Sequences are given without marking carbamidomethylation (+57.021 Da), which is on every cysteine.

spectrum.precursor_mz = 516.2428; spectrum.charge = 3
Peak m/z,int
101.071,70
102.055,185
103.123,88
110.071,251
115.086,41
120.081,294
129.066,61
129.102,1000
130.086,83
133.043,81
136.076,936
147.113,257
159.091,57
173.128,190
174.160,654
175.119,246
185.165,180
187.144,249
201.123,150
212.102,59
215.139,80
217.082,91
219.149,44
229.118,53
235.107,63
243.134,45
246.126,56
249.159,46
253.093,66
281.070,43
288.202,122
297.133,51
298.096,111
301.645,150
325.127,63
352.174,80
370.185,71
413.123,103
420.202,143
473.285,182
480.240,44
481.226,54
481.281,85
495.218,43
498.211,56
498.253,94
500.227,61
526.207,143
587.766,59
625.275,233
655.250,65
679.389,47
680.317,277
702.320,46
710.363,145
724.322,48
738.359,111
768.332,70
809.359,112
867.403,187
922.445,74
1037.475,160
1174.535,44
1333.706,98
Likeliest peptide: VLCHDIEYPNMR 0.99
Chemical formula: C66H103N19O20S2; Bond coverage: 8 of 11; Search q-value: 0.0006; Residues whose order the peaks leave open: L2-C3, Y8-P9, N10-M11
Identified fragments: 175.119 (y1), 420.202 (y3), 680.317 (y5), 809.359 (y6), 922.445 (y7), 1037.475 (y8), 1174.535 (y9), 587.766 (y9^2), 724.322 (y11^2), 625.275 (b5), 738.359 (b6), 867.403 (b7), 500.227 (y4-NH3), 185.165 (a2), 710.363 (a6), 413.123 (internal CHD), 495.218 (internal HDIE), 526.207 (internal LCHD), 102.055 (E immonium), 110.071 (H immonium), 133.043 (C(cam) immonium), 136.076 (Y immonium)

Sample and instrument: Origin (species): Xenopus laevis. The sample: material: calvaria bone (frontoparietal); time: stage NF60 (metamorphic tadpole). Cleaved with trypsin. Instrument of acquisition: Q Exactive HF-X. Fragment peaks have been charge-reduced to 1+ wherever their charge could be determined.